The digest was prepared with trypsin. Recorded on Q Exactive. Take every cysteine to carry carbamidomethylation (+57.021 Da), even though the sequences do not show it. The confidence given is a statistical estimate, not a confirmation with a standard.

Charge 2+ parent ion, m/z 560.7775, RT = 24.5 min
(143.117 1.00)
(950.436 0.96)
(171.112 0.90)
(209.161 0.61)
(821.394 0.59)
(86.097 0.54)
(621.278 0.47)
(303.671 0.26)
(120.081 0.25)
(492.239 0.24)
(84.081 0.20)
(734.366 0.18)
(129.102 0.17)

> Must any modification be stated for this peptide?
Modifications to report: none.

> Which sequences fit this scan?
1. AVESLETSER, almost certain

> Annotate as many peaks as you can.
imm. L/I (86.097), a2 (143.117), b2 (171.112), y4 (492.239), y5 (621.278), y6 (734.366), y7 (821.394), y8 (950.436)

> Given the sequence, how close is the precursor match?
The calculated m/z is 560.7777, so the error is -0.3 ppm.